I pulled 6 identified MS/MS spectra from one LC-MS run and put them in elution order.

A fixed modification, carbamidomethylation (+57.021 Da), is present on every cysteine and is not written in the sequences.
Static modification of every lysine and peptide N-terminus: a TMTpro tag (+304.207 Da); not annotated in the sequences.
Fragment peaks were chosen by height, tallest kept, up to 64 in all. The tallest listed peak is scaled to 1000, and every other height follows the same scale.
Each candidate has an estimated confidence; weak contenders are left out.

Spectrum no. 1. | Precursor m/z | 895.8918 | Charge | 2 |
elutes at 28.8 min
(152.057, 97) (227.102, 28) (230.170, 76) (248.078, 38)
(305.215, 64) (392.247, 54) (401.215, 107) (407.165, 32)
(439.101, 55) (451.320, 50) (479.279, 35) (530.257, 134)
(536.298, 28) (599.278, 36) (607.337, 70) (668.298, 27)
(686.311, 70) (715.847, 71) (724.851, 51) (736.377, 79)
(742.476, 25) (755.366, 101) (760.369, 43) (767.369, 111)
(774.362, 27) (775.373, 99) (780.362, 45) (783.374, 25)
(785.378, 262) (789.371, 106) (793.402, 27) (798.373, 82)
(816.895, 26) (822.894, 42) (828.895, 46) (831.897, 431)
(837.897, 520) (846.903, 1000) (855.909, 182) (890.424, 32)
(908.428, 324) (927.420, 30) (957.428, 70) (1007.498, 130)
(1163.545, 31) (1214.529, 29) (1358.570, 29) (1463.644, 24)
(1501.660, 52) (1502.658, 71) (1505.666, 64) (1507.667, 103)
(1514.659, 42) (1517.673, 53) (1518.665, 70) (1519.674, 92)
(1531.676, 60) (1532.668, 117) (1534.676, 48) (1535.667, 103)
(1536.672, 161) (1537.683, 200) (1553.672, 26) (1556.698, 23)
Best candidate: SSGAEGDVSS[+79.9663]EREP
ID confidence: 0.90
Other possibilities: SSGAEGDVS[+79.9663]SEREP, probability 0.10
Error: -0.1 ppm
Organism: Homo sapiens
Peaks accounted for (best match):
- 227.102: y2-H2O
- 305.215: whole tag
- 392.247: b1
- 401.215: y3
- 479.279: b2
- 530.257: y4
- 536.298: b3
- 599.278: y5-H3PO4
- 607.337: b4
- 686.311: y6-H3PO4
- 724.851: b12-H3PO4++
- 736.377: b5
- 785.378: y7-H3PO4
- 789.371: b13-H3PO4++
- 793.402: b6
- 846.903: precursor-H3PO4++
- 890.424: b7-H2O
- 908.428: b7
- 957.428: y9-H3PO4
- 1007.498: b8
- 1163.545: b10-H3PO4
- 1214.529: y12-H3PO4

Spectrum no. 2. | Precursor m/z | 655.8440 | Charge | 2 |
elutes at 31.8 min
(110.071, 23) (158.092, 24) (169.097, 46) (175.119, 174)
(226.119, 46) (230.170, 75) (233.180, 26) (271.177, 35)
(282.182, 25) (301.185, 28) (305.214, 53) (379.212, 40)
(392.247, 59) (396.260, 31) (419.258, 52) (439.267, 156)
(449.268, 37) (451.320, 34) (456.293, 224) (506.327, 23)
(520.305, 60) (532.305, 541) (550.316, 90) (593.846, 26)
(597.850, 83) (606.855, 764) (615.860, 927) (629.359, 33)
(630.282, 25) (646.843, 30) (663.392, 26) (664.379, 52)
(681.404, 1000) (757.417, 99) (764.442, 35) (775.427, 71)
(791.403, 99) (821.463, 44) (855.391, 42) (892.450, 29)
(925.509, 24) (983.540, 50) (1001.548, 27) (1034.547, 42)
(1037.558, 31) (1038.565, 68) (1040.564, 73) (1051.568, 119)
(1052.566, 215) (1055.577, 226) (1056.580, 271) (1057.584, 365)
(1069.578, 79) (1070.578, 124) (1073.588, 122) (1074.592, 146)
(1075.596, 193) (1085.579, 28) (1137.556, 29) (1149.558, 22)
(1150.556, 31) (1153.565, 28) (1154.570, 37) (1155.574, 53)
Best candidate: SGT[+79.9663]PQPALR
ID confidence: 0.99
Other possibilities: none found
Error: +1.4 ppm
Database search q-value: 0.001
Organism: Homo sapiens
Peaks accounted for:
- 158.092: y1-NH3
- 169.097: PA internal
- 175.119: y1
- 226.119: PQ internal
- 271.177: y2-NH3
- 282.182: PAL internal
- 305.214: whole tag
- 392.247: b1
- 439.267: y4-NH3
- 449.268: b2
- 456.293: y4
- 532.305: b3-H3PO4
- 606.855: precursor-H3PO4++
- 629.359: b4-H3PO4
- 630.282: b3
- 646.843: precursor-H2O++
- 664.379: y6-NH3
- 681.404: y6
- 757.417: b5-H3PO4
- 764.442: y7-H3PO4
- 821.463: y8-H3PO4
- 855.391: b5
- 925.509: b7-H3PO4

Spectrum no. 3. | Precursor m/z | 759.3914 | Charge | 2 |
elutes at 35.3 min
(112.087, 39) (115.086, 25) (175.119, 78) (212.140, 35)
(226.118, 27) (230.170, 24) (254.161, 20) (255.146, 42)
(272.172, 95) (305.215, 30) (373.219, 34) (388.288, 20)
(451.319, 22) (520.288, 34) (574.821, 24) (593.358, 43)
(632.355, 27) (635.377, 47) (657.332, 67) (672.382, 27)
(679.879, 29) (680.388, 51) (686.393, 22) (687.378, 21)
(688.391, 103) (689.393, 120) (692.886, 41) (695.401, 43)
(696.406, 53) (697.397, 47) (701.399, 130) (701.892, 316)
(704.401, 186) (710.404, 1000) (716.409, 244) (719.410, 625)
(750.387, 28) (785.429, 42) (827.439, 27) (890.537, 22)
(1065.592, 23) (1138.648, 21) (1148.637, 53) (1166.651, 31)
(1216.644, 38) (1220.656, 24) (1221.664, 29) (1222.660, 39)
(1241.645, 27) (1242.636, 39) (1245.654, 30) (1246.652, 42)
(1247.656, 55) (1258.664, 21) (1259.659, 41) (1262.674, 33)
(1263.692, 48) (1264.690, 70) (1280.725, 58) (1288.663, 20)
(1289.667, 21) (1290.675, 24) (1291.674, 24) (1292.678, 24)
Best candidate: SSRS[+79.9663]PVFTPR
ID confidence: 0.99
Other possibilities: none found
Error: -2.7 ppm
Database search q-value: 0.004
Organism: Homo sapiens
Peaks accounted for:
- 112.087: R-NH3 immonium
- 175.119: y1
- 254.161: y2-H2O
- 255.146: y2-NH3
- 272.172: y2
- 305.215: whole tag
- 373.219: y3
- 520.288: y4
- 574.821: b8-H3PO4++
- 635.377: b3
- 704.401: b4-H3PO4
- 710.404: precursor-H3PO4++
- 716.409: y6
- 750.387: precursor-H2O++
- 785.429: y7-H3PO4
- 1148.637: b8-H3PO4

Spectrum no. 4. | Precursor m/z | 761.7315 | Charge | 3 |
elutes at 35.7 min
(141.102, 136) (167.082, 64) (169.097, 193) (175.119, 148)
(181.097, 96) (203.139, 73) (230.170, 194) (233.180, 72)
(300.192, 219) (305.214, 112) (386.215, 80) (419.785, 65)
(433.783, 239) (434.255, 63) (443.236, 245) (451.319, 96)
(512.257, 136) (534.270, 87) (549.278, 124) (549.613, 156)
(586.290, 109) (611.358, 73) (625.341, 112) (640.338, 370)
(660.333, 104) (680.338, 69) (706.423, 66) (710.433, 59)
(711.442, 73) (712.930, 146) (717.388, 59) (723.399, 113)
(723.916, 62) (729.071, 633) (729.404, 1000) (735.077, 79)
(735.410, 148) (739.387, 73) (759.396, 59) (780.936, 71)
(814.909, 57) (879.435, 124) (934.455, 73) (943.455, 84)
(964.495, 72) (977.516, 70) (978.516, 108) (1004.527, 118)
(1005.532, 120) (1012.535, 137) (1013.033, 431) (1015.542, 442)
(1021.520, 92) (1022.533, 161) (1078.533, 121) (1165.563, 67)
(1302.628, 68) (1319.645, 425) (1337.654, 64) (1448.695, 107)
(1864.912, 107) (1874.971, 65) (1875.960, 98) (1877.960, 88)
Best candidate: KEPGSGGPQNLS[+79.9663]GPGGR
ID confidence: 0.99
Other possibilities: none found
Error: +2.7 ppm
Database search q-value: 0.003
Organism: Homo sapiens
Peaks accounted for:
- 175.119: y1
- 305.214: whole tag
- 386.215: y4
- 433.783: b2++
- 443.236: y5
- 512.257: y6-H3PO4
- 611.358: b7++
- 625.341: y7-H3PO4
- 660.333: y15-H3PO4++
- 723.916: b9++
- 729.071: precursor-H3PO4+++
- 729.404: precursor-H3PO4+++ isotope
- 739.387: y8-H3PO4
- 780.936: b10++
- 964.495: y10-H3PO4
- 1021.520: y11-H3PO4
- 1078.533: y12-H3PO4
- 1165.563: y13-H3PO4
- 1319.645: y15-H3PO4
- 1448.695: y16-H3PO4

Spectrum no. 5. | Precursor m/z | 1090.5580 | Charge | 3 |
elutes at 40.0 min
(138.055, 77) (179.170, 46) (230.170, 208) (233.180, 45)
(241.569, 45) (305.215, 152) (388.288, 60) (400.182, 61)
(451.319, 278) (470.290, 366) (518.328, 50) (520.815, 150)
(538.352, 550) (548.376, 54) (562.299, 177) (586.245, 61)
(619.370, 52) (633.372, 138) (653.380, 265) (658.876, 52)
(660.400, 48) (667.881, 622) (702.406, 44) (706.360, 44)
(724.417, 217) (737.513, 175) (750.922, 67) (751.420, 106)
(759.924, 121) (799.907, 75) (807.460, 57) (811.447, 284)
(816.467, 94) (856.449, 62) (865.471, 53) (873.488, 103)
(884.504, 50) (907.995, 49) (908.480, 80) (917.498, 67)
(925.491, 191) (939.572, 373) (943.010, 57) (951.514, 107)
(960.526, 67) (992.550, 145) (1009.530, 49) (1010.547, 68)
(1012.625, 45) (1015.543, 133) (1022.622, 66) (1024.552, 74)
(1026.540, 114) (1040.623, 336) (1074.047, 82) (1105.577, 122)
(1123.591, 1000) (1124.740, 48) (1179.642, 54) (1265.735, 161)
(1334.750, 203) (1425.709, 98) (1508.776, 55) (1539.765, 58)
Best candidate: KSDTPQS[+79.9663]PSLNSSQPTNSADSK picked at isotope +1
ID confidence: 0.98
Other possibilities: none found
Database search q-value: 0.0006
Organism: Homo sapiens
Peaks accounted for:
- 305.215: whole tag
- 400.182: SSQP internal
- 451.319: y1
- 470.290: b3++
- 520.815: b4++
- 538.352: y2
- 562.299: y8++
- 586.245: PTNSAD internal
- 633.372: b6++
- 653.380: y3
- 667.881: b7-H3PO4++
- 724.417: y4
- 737.513: b1
- 759.924: b9-H3PO4++
- 799.907: b9-H2O++
- 811.447: y5
- 816.467: b10-H3PO4++
- 856.449: b10-H2O++
- 873.488: b11-H3PO4++
- 925.491: y6
- 939.572: b3
- 960.526: b13-H3PO4++
- 1012.625: a4
- 1022.622: b4-H2O
- 1024.552: b14-H3PO4++
- 1026.540: y7
- 1040.623: b4
- 1105.577: y8-H2O
- 1123.591: y8
- 1265.735: b6
- 1334.750: b7-H3PO4
- 1425.709: y11
- 1539.765: y12

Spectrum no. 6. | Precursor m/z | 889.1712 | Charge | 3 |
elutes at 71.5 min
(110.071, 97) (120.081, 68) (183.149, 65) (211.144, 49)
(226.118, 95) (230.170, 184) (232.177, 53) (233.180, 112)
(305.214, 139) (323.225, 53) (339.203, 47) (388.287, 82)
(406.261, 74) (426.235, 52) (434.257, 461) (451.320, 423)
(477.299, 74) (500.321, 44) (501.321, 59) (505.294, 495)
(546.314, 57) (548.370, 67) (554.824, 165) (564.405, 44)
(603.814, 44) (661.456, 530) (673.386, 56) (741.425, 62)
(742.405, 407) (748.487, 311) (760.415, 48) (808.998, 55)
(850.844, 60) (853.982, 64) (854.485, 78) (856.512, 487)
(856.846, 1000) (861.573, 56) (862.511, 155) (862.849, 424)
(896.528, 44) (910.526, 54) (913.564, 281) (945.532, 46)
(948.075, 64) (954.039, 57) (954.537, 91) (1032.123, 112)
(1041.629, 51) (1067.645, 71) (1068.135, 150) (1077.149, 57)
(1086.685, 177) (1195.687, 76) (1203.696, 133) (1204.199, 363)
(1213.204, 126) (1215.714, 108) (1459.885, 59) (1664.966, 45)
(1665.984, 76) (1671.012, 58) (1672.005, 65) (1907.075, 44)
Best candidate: EAPAS[+79.9663]PLRPLYPQISPLK
ID confidence: 0.99
Other possibilities: none found
Error: +0.6 ppm
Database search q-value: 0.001
Organism: Homo sapiens
Peaks accounted for:
- 183.149: PL-CO internal
- 211.144: PL internal
- 226.118: PQ internal
- 305.214: whole tag
- 339.203: PQI internal
- 406.261: a1
- 426.235: PQIS internal
- 434.257: b1
- 451.320: y1
- 477.299: a2
- 505.294: b2
- 554.824: b8-H3PO4++
- 564.405: y2
- 603.814: b8++
- 661.456: y3
- 673.386: b4
- 741.425: b11-H3PO4++
- 742.405: b5-H3PO4
- 748.487: y4
- 853.982: b13-H3PO4++
- 854.485: b13-H3PO4++ isotope
- 856.512: precursor-H3PO4+++
- 856.846: precursor-H3PO4+++ isotope
- 861.573: y5
- 910.526: b14-H3PO4++
- 913.564: y13++
- 948.075: y14-H3PO4++
- 954.039: b15-H3PO4++
- 954.537: b15-H3PO4++ isotope
- 1032.123: y16-H3PO4++
- 1067.645: y17-H3PO4++
- 1086.685: y7
- 1459.885: y10
- 1907.075: b15-H3PO4

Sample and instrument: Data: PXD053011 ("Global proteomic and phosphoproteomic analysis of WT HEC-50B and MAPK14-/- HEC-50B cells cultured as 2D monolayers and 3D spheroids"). The sample was taken from Homo sapiens. The sample: strain: HEC-50B; material: cells; time: 12 days culture; extract: phosphopeptides (Fe-NTA enrichment); mixed conditions: wild type and MAPK14 knockout, 2D monolayer and 3D spheroid; fraction: 1. Protein digestion was performed with trypsin. Data were collected with HCD fragmentation on Orbitrap Exploris 480.